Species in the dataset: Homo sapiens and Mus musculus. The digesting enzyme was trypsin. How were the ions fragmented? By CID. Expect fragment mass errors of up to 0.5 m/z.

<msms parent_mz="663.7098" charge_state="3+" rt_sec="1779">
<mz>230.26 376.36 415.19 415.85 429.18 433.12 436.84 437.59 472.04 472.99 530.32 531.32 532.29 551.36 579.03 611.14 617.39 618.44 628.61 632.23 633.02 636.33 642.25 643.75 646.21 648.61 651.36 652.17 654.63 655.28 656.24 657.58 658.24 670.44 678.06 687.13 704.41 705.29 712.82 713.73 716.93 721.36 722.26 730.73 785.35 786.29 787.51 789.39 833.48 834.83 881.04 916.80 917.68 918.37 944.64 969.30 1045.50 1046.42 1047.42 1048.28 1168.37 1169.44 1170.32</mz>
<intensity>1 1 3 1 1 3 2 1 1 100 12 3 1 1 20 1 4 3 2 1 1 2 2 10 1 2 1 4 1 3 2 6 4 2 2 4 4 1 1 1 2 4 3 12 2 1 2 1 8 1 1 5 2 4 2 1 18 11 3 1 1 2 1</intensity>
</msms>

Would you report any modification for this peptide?
Modified: yes (a TMT 6/10/11-plex tag on the N-terminus, a TMT 6/10/11-plex tag on K1 and a TMT 6/10/11-plex tag on K12).

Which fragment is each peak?
530.32 -> y3 | 617.39 -> y4 | 704.41 -> y5 | 833.48 -> y6 | 1045.50 -> y8 | 944.64 -> b4 | 472.99 -> b4^2+ | 579.03 -> b6^2+ | 643.75 -> b7^2+ | 687.13 -> b8^2+ | 730.73 -> b9^2+ | 636.33 -> y10-H2O^2+ | 721.36 -> b9-H2O^2+ | 531.32 -> y3 13C | 705.29 -> y5 13C | 1046.42 -> y8 13C

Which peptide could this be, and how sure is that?
[TMT6plex]-K[TMT6plex]LEDPDESSPGK[TMT6plex] [99%]

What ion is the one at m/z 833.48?
Peak m/z 833.48 -> y6: the last 6 residues (ESSPGK), charge 1+.

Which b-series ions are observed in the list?
b4, b6, b7, b8 and b9.